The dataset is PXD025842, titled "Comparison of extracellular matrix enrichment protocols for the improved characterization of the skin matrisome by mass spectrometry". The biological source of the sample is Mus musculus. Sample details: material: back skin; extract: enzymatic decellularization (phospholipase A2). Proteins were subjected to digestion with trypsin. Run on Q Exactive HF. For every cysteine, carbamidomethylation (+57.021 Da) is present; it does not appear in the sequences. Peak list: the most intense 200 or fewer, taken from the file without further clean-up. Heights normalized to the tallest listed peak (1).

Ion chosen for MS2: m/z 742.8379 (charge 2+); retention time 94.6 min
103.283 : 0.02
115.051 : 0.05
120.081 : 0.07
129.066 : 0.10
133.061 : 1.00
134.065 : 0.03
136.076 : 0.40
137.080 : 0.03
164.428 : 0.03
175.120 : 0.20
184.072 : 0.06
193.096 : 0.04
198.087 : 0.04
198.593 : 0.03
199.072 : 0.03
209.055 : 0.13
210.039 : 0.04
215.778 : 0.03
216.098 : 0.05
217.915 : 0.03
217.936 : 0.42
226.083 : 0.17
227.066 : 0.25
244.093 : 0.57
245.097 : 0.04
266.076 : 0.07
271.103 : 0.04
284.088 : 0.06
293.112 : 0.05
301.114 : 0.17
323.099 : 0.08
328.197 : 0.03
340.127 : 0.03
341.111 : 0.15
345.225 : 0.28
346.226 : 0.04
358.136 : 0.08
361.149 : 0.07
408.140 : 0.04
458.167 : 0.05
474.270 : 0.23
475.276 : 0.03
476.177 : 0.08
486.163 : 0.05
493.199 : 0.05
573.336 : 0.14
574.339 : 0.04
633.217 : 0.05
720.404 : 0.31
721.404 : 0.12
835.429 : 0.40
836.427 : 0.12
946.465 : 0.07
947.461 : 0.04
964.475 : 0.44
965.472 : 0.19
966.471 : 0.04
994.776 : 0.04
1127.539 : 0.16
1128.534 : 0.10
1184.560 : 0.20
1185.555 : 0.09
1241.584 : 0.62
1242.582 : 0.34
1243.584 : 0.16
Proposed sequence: DQGGYEDFVEGLR
Reliability: confident
Competing matches: none
PTMs: none
Explained intensity: 72%
Backbone bonds with an ion: 10 of 12
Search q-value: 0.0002
From protein: Myosin light chain 1/3, skeletal muscle isoform (Myl1, P05977)
Observed mass: 1483.661 Da
Assigned peaks: 1241.584: y11; 244.093: b2; 964.475: y8; 835.429: y7; 136.076: immonium Y; 1242.582: y11 13C; 720.404: y6; 345.225: y3; 227.066: b2-NH3; 474.270: y4; 1184.560: y10; 175.120: y1; 965.472: y8 13C; 226.083: b2-H2O; 301.114: b3; 1243.584: y11 13C2; 1127.539: y9; 341.111: b4-NH3; 573.336: y5; 836.427: y7 13C; 721.404: y6 13C; 1128.534: y9 13C; 1185.555: y10 13C; 358.136: b4; 120.081: immonium F; 946.465: y8-H2O; 284.088: b3-NH3; 216.098: a2; 115.051: int GG; 293.112: int YE; 633.217: b6-NH3; 245.097: b2 13C; 966.471: y8 13C2; 574.339: y5 13C; 346.226: y3 13C; 408.140: int YED; 947.461: y8-H2O 13C; 340.127: b4-H2O; 328.197: y3-NH3; 475.276: y4 13C; 137.080: immonium Y 13C